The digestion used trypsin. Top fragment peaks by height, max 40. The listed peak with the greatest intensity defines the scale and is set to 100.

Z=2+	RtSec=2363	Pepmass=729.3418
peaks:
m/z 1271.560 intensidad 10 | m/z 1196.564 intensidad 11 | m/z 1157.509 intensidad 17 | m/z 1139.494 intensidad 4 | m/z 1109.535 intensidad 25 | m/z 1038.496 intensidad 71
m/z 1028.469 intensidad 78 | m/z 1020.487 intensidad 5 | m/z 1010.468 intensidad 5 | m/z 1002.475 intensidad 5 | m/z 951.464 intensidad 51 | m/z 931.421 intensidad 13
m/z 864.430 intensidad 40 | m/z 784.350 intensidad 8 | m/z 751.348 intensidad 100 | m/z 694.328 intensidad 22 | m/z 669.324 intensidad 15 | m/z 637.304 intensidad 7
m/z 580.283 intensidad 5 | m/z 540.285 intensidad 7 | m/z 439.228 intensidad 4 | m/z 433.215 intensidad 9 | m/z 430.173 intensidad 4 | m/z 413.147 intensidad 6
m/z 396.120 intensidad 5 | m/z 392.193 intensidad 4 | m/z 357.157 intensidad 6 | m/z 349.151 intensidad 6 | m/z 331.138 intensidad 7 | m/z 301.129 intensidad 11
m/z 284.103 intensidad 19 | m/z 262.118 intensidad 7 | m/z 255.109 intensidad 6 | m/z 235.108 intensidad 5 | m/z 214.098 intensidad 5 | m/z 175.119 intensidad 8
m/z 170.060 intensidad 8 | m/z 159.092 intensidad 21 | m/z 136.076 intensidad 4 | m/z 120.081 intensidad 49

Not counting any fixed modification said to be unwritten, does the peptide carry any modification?
No, none to report.

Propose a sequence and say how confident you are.
GGFSASSLGGGFGGGSR (confidence 0.99)

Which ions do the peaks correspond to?
- y(1), 175.119
- y(5), 433.215
- y(6), 580.283
- y(7), 637.304
- y(8), 694.328
- y(9), 751.348
- y(10), 864.430
- y(11), 951.464
- y(12), 1038.496
- y(13), 1109.535
- y(14), 1196.564
- b(3), 262.118
- b(4), 349.151
- y(12)-H2O, 1020.487
- b(4)-H2O, 331.138
- int(FS), 235.108
- Imm-F, 120.081

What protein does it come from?
Keratin, type I cytoskeletal 9 (KRT9, P35527), residues 79 to 95.

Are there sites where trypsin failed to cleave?
Count: 0.